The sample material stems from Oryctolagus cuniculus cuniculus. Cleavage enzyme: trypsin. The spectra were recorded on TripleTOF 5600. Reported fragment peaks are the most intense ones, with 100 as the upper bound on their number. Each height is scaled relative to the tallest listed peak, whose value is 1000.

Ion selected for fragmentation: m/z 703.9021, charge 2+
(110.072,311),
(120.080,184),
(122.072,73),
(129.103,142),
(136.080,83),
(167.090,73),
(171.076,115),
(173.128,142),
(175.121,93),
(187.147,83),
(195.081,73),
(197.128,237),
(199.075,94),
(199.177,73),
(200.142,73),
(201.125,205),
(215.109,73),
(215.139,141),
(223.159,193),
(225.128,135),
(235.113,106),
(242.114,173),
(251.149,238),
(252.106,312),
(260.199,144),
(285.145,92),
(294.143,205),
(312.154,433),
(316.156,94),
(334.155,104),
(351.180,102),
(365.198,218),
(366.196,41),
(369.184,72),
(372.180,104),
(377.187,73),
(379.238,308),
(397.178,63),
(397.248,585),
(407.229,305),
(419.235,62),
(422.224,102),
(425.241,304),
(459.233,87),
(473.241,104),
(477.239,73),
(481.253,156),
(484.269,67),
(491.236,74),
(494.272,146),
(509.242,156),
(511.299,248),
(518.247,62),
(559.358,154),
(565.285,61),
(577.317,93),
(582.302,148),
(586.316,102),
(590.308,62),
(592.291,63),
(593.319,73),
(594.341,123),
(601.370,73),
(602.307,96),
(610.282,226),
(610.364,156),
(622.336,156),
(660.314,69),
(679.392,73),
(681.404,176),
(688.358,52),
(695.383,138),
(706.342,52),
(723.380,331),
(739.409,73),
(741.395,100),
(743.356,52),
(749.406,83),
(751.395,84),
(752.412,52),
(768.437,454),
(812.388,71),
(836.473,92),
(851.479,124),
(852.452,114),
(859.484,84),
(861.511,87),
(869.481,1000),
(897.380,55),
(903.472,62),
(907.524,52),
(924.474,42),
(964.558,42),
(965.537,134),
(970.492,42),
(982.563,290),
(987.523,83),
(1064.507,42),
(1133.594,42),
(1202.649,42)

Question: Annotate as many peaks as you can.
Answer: 110.072 [imm(H)]; 129.103 [y1-H2O]; 173.128 [int IS-CO]; 197.128 [a2]; 201.125 [int IS]; 215.139 [int LT]; 225.128 [b2]; 251.149 [int HL]; 252.106 [int NH]; 260.199 [y2]; 294.143 [b3-H2O]; 312.154 [b3]; 351.180 [int VNH]; 397.248 [y3]; 407.229 [b4-H2O]; 425.241 [b4]; 494.272 [y4-NH3]; 511.299 [y4]; 610.364 [y5]; 622.336 [b6-NH3]; 681.404 [y6]; 695.383 [p-NH3++]; 768.437 [y7]; 851.479 [y8-H2O]; 852.452 [y8-NH3]; 869.481 [y8]; 964.558 [y9-H2O]; 965.537 [y9-NH3]; 982.563 [y9]

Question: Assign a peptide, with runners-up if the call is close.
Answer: (pyro)-QISLLTSAVNHLK
How sure: 99%

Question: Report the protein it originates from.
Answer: EF-hand calcium binding domain 14 (EFCAB14, A0A5F9CQ29), residues 160 to 172.

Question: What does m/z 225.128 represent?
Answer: The peak at m/z 225.128 is the ion b2, which here means the first 2 residues (QI), charge 1+.